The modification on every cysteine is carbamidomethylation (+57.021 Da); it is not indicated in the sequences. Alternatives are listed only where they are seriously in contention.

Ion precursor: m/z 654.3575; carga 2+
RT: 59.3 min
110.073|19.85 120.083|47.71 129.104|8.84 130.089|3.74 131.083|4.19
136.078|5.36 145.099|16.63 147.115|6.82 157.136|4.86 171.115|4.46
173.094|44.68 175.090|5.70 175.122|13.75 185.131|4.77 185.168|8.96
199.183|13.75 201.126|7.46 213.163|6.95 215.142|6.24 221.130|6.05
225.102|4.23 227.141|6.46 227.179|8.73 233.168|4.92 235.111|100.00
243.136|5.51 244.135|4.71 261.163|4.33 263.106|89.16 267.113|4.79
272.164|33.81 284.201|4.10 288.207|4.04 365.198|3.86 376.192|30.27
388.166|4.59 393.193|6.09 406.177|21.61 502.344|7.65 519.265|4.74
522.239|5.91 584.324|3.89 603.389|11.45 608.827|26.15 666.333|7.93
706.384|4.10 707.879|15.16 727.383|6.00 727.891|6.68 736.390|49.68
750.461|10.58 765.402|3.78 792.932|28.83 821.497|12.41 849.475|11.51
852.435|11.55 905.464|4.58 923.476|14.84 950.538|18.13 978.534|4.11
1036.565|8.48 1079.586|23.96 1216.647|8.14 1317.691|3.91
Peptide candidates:
#1 TAVLASVFLHSY	90%
Modified residues: none
Elemental formula: C62H94N14O17
Calculated monoisotopic mass: 1306.6921 Da
Cleavages seen: 8 of 11
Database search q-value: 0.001
Specificity: one end was not made by the enzyme
Order not shown by the fragments: T1-A2, H10-Y12
Fragment ions: 110.073 -> imm. H, 120.083 -> imm. F, 136.078 -> imm. Y, 145.099 -> a2, 173.094 -> b2, 272.164 -> b3, 284.201 -> internal-AVL, 388.166 -> y3-H2O, 406.177 -> y3, 519.265 -> y4, 666.333 -> y5, 765.402 -> y6, 852.435 -> y7, 905.464 -> y8-H2O, 923.476 -> y8, 1036.565 -> y9

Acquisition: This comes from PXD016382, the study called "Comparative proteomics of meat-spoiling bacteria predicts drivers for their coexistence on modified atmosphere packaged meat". Sample details: material: bacterial cells; medium: meat simulation medium; time: exponential growth phase. The proteins were cleaved with trypsin. The measurements used Q Exactive HF-X as the mass spectrometer and HCD for fragmentation.